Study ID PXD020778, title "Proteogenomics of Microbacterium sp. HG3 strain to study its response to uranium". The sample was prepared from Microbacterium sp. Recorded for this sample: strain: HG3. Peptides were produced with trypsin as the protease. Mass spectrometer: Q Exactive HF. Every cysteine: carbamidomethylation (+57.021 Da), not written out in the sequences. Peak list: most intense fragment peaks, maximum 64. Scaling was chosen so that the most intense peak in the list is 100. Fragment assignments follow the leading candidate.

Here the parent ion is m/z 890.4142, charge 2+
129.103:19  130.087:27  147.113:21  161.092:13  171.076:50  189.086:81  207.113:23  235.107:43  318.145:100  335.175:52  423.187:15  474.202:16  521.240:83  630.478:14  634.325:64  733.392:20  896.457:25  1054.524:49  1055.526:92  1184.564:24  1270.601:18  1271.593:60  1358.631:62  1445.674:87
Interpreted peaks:
* 147.11 = y1
* 335.18 = y3
* 521.24 = y5
* 634.33 = y6
* 733.39 = y7
* 896.46 = y8
* 1054.52 = y10
* 1270.60 = y12
* 189.09 = b2
* 423.19 = b4
* 129.10 = y1-H2O
* 130.09 = y1-NH3
* 171.08 = b2-H2O
* 318.15 = b3-H2O
* 161.09 = a2
* 207.11 = int FS-CO
* 235.11 = int FS
Suggested sequence: STFSSSEGTYVLGEGMK (90%)
Modifications: none | Chemical formula: C76H118N18O29S | Calculated mass: 1778.8033 Da | Precursor mass error: +5.9 ppm | Backbone bonds with an ion: 10 of 16 | Precursor neutral mass: 1778.814 Da | Order not fixed by the main ion series: S1-T2, F3-S4, S6-E7, G8-T9, G13-E14, G15-M16